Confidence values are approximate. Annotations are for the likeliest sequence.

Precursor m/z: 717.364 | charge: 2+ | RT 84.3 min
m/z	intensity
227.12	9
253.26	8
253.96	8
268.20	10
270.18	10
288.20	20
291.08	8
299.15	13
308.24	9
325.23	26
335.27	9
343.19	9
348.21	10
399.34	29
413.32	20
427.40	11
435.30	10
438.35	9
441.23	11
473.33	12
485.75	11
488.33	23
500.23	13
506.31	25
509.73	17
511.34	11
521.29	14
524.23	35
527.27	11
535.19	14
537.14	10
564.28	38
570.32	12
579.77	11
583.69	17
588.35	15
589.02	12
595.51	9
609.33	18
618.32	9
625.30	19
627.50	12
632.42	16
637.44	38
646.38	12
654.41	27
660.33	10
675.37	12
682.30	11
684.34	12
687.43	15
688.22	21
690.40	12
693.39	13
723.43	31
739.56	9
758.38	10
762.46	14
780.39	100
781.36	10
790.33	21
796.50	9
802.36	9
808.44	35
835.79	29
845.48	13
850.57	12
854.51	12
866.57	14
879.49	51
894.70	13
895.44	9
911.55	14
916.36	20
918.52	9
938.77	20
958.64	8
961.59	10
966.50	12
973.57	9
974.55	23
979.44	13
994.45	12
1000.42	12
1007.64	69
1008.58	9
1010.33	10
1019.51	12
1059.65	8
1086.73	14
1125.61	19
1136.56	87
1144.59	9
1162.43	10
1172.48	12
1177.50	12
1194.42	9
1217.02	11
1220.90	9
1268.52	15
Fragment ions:
y3 +SGK	291.08
y4 +G	348.21
y5 +S	435.30
y6 +E	564.28
y7 +E	693.39
y8 +S	780.39
y10 +NI	1007.64
y11 +E	1136.56
y12^2+ +I	625.30
b4	427.40
b6 +NI	654.41
y7-18	675.37
b5-17	524.23
b6-17	637.44
b7-18	723.43
b11-18	1125.61
a3	270.18
a4	399.34
y8 isotope	781.36
y10 isotope	1008.58
Candidate sequences: {"ALIENISEESGSGK": 0.99}
Mods: none
Bonds covered: 9 of 13
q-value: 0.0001
Precursor neutral mass: 1432.713 Da
Order not fixed by the main ion series: A1-L2, N5-I6, S12-K14

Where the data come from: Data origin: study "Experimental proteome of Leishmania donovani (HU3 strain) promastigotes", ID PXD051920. Species: Leishmania donovani. Recorded for this sample: strain: HU3; material: promastigote cells; time: mid-logarithmic growth phase; medium: RPMI with 10% fetal bovine serum and hemin. Digest: trypsin. The data come from LTQ Orbitrap Velos. Fragments were measured at unit resolution, so match them within 0.5 m/z.